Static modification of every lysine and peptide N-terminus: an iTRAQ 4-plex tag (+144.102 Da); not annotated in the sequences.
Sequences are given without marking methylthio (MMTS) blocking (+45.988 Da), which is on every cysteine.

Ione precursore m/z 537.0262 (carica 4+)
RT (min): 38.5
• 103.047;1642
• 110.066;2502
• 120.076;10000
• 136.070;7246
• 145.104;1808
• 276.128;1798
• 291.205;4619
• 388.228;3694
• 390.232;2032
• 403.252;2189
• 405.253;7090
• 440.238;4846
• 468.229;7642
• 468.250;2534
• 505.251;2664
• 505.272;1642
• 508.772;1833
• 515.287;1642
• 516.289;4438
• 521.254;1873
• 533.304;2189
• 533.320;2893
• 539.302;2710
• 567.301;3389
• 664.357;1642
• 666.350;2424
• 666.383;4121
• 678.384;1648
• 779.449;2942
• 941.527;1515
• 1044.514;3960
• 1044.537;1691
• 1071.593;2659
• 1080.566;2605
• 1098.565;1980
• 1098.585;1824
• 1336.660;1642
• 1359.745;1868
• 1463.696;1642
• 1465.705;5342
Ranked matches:
- EGHVVIYSSYGEFQNK (near certain)
Chemical formula: C92[13C]6H145N23[15N]2O29
Matched intensity: 42%
Backbone bonds with an ion: 8 of 15
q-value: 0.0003
Fragment matches: y(2)-NH3 at 388.228 | b(6)^2 at 390.232 | y(2) at 405.253 | a(3) at 440.238 | b(3) at 468.229 | b(8)^2 at 515.287 | y(3)-NH3 at 516.289 | y(3) at 533.320 | a(4) at 539.302 | b(4) at 567.301 | b(6) at 779.449 | b(9)-H2O at 1098.565 | b(11) at 1336.660 | b(12) at 1465.705

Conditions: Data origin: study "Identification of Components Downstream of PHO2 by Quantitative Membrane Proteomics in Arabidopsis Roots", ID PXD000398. Organism of origin: Arabidopsis thaliana. The study searched for proteins downstream of the ubiquitin-conjugating enzyme PHO2 in Arabidopsis roots. It used iTRAQ-labelled quantitative membrane proteomics, comparing wild type and the pho2 mutant under two phosphate growth conditions, with SCX-fractionated replicate sets. The sample: material: root; fraction: SCX fraction 48. Proteins were subjected to digestion with trypsin. Instrument: TripleTOF 5600.